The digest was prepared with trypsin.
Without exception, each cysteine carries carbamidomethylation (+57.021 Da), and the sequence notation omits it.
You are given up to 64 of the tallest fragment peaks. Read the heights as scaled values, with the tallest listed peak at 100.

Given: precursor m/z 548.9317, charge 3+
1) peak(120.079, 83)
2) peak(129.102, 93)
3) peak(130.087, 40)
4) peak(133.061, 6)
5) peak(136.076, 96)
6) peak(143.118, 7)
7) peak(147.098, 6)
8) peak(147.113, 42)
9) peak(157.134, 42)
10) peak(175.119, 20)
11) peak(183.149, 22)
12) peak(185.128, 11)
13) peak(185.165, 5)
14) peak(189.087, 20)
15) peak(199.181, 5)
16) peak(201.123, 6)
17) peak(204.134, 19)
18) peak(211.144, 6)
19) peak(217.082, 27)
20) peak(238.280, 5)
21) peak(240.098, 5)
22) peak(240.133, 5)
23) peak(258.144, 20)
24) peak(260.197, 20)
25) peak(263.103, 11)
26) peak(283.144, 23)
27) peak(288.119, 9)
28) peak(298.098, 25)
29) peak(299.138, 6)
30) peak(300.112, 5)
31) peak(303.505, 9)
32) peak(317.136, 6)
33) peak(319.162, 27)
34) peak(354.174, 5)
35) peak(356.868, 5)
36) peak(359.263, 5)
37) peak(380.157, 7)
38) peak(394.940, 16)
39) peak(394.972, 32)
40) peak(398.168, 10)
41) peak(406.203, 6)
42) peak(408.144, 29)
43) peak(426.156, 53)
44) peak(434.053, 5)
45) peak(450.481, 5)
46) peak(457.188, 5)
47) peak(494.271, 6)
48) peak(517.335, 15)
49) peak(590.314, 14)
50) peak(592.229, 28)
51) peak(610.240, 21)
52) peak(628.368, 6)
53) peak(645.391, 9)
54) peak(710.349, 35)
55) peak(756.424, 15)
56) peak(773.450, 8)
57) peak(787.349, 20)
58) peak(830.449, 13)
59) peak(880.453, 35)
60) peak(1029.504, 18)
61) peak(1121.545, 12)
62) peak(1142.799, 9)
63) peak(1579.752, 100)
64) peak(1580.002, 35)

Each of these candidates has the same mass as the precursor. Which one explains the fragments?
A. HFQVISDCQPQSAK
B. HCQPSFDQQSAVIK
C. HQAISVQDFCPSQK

B: HCQPSFDQQSAVIK.

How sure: high
Labelled peaks:
y1-H2O 129.10
immonium F 120.08
b3 426.16
y1 147.11
y1-NH3 130.09
b3-H2O 408.14
b5-H2O 592.23
b2 298.10
b5 610.24
y2 260.20
internal-SAV 258.14
y7-NH3 756.42
y5 517.34
y6 645.39
y7 773.45
y6-NH3 628.37
y3 359.26
internal-SAV-H2O 240.13